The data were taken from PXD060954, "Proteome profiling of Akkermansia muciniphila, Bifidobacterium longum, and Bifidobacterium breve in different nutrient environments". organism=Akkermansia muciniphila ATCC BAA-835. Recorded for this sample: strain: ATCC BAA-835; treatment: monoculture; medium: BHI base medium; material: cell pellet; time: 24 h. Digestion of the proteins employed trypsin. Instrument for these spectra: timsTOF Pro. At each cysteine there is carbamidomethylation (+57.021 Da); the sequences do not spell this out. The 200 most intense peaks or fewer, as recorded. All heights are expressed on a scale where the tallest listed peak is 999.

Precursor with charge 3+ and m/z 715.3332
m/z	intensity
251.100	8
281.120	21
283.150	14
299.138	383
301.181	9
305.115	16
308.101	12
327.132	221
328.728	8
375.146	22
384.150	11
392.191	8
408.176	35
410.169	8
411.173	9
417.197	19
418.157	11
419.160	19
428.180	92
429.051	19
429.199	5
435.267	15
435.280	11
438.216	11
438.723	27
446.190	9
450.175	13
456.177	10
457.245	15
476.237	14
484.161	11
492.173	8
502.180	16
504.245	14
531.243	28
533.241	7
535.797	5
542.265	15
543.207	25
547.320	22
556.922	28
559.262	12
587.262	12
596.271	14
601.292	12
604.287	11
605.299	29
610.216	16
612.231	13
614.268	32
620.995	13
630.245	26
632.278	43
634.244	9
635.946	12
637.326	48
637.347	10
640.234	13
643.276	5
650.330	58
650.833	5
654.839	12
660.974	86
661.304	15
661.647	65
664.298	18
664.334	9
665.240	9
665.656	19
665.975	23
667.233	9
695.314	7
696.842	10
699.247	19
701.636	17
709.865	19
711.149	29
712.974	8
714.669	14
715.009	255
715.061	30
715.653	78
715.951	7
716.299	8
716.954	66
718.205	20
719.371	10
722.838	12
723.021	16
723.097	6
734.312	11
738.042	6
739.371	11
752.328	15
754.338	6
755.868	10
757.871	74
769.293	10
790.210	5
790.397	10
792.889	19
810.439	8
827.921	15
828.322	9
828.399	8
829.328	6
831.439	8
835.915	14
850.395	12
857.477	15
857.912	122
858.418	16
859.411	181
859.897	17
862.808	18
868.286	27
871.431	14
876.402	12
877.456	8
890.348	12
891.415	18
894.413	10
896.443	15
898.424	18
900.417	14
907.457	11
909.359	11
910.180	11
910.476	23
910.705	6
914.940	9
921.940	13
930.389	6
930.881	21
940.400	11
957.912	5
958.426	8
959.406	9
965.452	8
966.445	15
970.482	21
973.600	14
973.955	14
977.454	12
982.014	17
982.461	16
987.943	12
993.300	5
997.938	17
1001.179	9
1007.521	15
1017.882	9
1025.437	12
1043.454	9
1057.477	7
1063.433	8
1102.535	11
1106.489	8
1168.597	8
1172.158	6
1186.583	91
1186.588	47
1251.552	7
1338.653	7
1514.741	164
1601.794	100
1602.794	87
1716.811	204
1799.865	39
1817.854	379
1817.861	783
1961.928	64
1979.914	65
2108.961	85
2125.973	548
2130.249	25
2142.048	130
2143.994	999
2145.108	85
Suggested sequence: YYTN[Deamidated]SSQLPVDHTSDLFR
Estimated probability: 80%
Competing matches: other (confidence 20%)
Identified fragments: 435.267 y3, 637.326 y5, 438.216 y7++, 1186.583 y10, 650.330 y11++, 1514.741 y13, 757.871 y13++, 1601.794 y14, 1716.811 y15, 1817.861 y16, 660.974 y17+++, 327.132 b2, 428.180 b3, 543.207 b4, 630.245 b5, 958.426 b8, 754.338 b13++, 792.889 y14-NH3++, 850.395 y15-NH3++, 1799.865 y16-H2O, 900.417 y16-H2O++, 982.461 y17-NH3++, 410.169 b3-H2O, 612.231 b5-H2O, 699.247 b6-H2O, 940.400 b8-H2O, 1251.552 b11-H2O, 299.138 a2, 2143.994 p, 417.197 internal-TSDL, 418.157 internal-N[Deamidated]SSQ, 650.833 y11++ isotope, 661.304 y17+++ isotope, 1602.794 y14 isotope